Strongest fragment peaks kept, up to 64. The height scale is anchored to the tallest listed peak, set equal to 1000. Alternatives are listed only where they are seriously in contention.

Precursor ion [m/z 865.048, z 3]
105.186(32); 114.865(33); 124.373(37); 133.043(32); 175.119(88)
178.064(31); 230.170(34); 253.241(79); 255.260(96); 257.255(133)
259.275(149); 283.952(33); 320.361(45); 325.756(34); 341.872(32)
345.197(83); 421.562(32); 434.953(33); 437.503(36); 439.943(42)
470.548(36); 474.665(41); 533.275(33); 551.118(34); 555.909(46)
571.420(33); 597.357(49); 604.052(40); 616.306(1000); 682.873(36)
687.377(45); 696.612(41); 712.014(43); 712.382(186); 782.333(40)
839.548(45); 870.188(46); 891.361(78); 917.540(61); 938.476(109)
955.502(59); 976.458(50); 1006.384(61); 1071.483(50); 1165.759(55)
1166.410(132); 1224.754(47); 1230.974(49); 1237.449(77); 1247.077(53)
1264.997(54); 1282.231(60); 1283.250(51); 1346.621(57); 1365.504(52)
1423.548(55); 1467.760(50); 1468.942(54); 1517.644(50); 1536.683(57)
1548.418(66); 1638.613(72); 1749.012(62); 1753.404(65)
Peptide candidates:
  [TMT6plex]-DIRDPEIC[Carbamidomethyl]QAC[Carbamidomethyl]DC[Carbamidomethyl]DPAGSER: 90%
Modifications: a TMT 6/10/11-plex tag on the N-terminus, carbamidomethylation on C8, carbamidomethylation on C11 and carbamidomethylation on C13 | Matched intensity: 47% | Bonds covered: 9 of 19 | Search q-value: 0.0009 | Order not shown by the fragments: I2-E6, I7-C8, C13-D14, P15-E19
Ions assigned: {"y_1": 175.119, "y_6": 616.306, "y_8": 891.361, "y_9": 1006.384, "y_10": 1166.410, "y_11": 1237.449, "y_12": 1365.504, "y_14": 1638.613, "b_1": 345.197, "b_6": 955.502, "b_3-NH3": 597.357, "b_4-NH3": 712.382, "b_6-NH3": 938.476, "internal C[Carbamidomethyl]DC[Carbamidomethyl]D": 551.118, "imm C(cam)": 133.043, "intact tag": 230.170}

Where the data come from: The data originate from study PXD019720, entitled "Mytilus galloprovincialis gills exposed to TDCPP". The sample material stems from Mytilus galloprovincialis. Enzyme: trypsin. The mass spectrometer was LTQ Orbitrap Elite.